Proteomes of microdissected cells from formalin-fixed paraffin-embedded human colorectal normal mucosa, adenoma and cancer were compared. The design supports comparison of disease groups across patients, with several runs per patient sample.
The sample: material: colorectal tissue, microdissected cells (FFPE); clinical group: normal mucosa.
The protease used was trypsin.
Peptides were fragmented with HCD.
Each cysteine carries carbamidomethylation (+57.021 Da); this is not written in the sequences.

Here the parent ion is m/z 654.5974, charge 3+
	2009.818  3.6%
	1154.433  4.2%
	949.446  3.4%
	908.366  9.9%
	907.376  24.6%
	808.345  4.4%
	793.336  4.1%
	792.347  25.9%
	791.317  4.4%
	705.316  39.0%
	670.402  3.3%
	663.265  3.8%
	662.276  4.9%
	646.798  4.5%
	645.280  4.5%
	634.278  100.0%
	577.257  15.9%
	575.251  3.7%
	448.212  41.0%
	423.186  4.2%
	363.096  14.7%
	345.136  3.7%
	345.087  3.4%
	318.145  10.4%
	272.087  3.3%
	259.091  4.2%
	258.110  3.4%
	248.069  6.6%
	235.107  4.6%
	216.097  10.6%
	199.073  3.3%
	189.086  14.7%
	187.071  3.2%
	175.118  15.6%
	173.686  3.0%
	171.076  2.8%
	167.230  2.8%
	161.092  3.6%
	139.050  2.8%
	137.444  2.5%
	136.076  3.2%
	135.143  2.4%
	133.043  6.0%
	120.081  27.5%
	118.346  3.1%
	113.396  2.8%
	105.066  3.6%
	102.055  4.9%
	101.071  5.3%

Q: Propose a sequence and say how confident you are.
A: TSFSQEQSCDSAGEGSER (99%)

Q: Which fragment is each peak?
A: 101.071 is immonium Q; 102.055 is immonium E; 120.081 is immonium F; 133.043 is immonium C(cam); 161.092 is a2; 171.076 is b2-18; 175.118 is y1; 187.071 is internal-GE; 189.086 is b2; 216.097 is y4-17^2; 235.107 is internal-SF; 248.069 is internal-SC; 258.110 is internal-QE; 318.145 is b3-18; 345.087 is internal-SCD-18; 363.096 is internal-SCD; 423.186 is b4; 448.212 is y4; 577.257 is y5; 634.278 is y6; 662.276 is b6-18; 663.265 is b6-17; 705.316 is y7; 791.317 is b7-17; 792.347 is y8; 808.345 is b7; 907.376 is y9; 1154.433 is y11

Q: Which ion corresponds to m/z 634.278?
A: That's y6 at m/z 634.278, in other words the last 6 residues (GEGSER), charge 1+.

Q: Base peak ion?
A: That's y6 at m/z 634.278, in other words the last 6 residues (GEGSER), charge 1+.

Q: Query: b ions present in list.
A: b2, b4 and b7.

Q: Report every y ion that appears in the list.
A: y1, y4, y5, y6, y7, y8, y9 and y11.